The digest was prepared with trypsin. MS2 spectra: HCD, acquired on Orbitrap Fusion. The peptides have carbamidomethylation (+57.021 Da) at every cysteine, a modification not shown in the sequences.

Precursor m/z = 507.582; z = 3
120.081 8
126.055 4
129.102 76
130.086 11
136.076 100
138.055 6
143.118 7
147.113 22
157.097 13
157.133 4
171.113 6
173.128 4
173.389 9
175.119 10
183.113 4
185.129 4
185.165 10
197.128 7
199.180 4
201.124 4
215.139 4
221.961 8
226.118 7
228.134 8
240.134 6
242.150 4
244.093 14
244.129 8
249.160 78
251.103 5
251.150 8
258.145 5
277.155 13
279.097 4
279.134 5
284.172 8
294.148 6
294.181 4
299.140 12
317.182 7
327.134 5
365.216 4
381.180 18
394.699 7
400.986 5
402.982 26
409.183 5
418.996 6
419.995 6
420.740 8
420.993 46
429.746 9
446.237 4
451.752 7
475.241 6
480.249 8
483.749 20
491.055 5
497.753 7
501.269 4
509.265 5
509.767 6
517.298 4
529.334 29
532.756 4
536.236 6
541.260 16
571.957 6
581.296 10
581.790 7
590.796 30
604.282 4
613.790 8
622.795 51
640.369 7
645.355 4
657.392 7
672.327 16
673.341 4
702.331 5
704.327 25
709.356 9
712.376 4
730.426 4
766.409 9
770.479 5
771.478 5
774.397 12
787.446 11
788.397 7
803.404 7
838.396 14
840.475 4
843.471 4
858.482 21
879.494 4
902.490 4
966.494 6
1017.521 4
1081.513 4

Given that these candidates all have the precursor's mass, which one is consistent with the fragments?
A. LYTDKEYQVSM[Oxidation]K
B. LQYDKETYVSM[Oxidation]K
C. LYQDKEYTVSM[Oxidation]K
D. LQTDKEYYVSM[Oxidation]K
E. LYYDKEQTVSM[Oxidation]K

The peptide is LYYDKEQTVSM[Oxidation]K (E).

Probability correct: 99%
Fragment annotation:
y1-H2O+: 129.102
y1-NH3+: 130.086
immonium Y: 136.076
y1+: 147.113
a2+: 249.160
b2+: 277.155
y2+: 294.148
y3-CH4SO+: 317.182
y3+: 381.180
y8-CH4SO++: 451.752
y8-NH3++: 475.241
y4+: 480.249
y8++: 483.749
y9-CH4SO++: 509.265
y9-CH4SO++ M+1: 509.767
y5-CH4SO+: 517.298
y9-NH3++: 532.756
int YDKE: 536.236
y9++: 541.260
y5+: 581.296
y10-CH4SO++: 590.796
y10-H2O++: 613.790
y10++: 622.795
y6-CH4SO+: 645.355
y11-CH4SO++: 672.327
y11++: 704.327
y6+: 709.356
y7-CH4SO+: 774.397
y7+: 838.396
y8-CH4SO+: 902.490
y8+: 966.494
y9-CH4SO+: 1017.521
y9+: 1081.513